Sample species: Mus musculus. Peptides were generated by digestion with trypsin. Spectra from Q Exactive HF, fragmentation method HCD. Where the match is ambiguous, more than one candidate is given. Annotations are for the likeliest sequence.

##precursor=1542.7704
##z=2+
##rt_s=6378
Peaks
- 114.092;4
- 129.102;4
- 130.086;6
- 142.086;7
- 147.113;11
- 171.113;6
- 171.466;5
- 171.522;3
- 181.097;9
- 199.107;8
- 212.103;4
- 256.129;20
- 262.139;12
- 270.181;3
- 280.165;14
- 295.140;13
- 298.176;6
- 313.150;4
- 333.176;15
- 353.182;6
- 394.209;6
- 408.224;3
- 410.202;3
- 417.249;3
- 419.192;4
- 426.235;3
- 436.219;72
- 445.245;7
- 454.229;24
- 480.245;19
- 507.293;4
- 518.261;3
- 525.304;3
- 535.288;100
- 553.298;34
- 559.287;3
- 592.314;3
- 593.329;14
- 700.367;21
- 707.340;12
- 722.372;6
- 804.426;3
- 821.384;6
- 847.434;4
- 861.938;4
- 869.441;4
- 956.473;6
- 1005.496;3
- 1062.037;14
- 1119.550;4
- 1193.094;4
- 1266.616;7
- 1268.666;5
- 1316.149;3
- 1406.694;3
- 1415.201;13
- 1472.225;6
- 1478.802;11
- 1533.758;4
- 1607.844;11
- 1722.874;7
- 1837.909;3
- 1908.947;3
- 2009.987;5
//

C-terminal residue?
That is lysine (K).

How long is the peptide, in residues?
The peptide is 27 residues long.

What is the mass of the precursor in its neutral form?
Multiplying (m/z − 1.00728) by 2 gives a neutral mass of 3083.526 Da.

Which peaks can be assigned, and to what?
147.113 y1
262.139 y2
333.176 y3
480.245 y4
593.329 y5
722.372 y6
869.441 y7
956.473 y8
1268.666 y11
1478.802 y13
1607.844 y14
804.426 y14++
1722.874 y15
861.938 y15++
1837.909 y16
1908.947 y17
2009.987 y18
1005.496 y18++
1062.037 y19++
1119.550 y20++
1193.094 y21++
1266.616 y22++
1316.149 y23++
1415.201 y25++
1472.225 y26++
142.086 b1
256.129 b2
353.182 b3
454.229 b4
553.298 b5
700.367 b6
847.434 b7
129.102 y1-H2O
130.086 y1-NH3
1406.694 y25-NH3++
436.219 b4-H2O
535.288 b5-H2O
114.092 a1
426.235 a4
525.304 a5
1533.758 prec-H2O++
171.113 int(LG)
181.097 int(PT-H2O)
199.107 int(PT)
212.103 int(NP)
280.165 int(PTV-H2O)
295.140 int(NPT-H2O)
298.176 int(PTV)
313.150 int(NPT)
445.245 int(PTVF)
592.314 int(PTVFF)
707.340 int(PTVFFD)

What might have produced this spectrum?
[Acetyl]-VNPTVFFDITADDEPLGRVSFELFADK
Est. probability: 99%
Alternatives: none close

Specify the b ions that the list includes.
b1, b2, b3, b4, b5, b6 and b7.